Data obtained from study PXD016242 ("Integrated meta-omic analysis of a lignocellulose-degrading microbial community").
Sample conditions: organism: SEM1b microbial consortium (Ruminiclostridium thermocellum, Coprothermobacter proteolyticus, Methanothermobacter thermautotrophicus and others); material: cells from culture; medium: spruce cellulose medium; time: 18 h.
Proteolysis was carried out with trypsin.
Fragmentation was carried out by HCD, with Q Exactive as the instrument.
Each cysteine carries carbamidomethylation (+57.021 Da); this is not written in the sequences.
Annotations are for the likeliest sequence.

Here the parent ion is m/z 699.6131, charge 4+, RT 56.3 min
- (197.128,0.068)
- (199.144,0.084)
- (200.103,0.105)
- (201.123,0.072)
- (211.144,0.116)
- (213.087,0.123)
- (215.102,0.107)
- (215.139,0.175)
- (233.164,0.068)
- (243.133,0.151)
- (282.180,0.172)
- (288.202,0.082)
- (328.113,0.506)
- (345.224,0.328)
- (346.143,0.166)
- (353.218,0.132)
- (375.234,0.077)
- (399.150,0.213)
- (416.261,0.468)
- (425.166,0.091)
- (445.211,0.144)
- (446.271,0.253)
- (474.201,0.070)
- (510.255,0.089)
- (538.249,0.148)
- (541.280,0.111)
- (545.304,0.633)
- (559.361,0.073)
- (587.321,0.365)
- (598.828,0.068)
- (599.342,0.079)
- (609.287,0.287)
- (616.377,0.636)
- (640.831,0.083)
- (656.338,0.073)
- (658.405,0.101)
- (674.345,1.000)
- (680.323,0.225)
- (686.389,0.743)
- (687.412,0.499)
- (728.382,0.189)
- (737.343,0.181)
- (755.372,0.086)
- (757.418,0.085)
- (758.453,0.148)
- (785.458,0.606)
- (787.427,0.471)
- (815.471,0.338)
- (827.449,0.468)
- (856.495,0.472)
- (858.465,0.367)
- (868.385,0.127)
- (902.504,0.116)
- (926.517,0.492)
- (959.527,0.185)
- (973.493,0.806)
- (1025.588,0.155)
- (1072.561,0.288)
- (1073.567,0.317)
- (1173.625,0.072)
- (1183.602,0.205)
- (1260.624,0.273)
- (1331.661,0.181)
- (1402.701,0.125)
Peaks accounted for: 288.202 -> y2+ | 345.224 -> y3+ | 416.261 -> y4+ | 545.304 -> y5+ | 674.345 -> y6+ | 787.427 -> y7+ | 858.465 -> y8+ | 973.493 -> y9+ | 1072.561 -> y10+ | 1260.624 -> y12+ | 1331.661 -> y13+ | 1402.701 -> y14+ | 587.321 -> b5+ | 686.389 -> b6+ | 785.458 -> b7+ | 856.495 -> b8+ | 1183.602 -> b11+ | 640.831 -> b12++ | 656.338 -> y6-H2O+ | 199.144 -> internal VV | 200.103 -> internal AAG | 211.144 -> internal PL | 213.087 -> internal PD | 215.102 -> internal VD | 215.139 -> internal LE-CO | 243.133 -> internal LE | 282.180 -> internal PLA | 328.113 -> internal PDD | 346.143 -> internal DMV | 353.218 -> internal PLAA | 399.150 -> internal APDD | 425.166 -> internal PDDP | 445.211 -> internal DMVV | 538.249 -> internal PDDPL | 541.280 -> internal PLAAGM | 609.287 -> internal PDDPLA | 1073.567 -> y10+ M+1
Match: KIDMVVVAPDDPLAAGMVDALEEAGIR
Confidence: secure, 99%
Elemental formula: C121H203N31O40S2; Monoisotopic mass: 2794.4245 Da; Precursor mass error: -0.4 ppm; Intensity explained: 68%; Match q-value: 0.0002; From protein: Phosphoribosylamine--glycine ligase (purD, A3DEU8); Protein positions: 62-88; Neutral mass: 2794.423 Da; Stretches of unproven order: K1-V5, P9-D11, G16-M17, I26-R27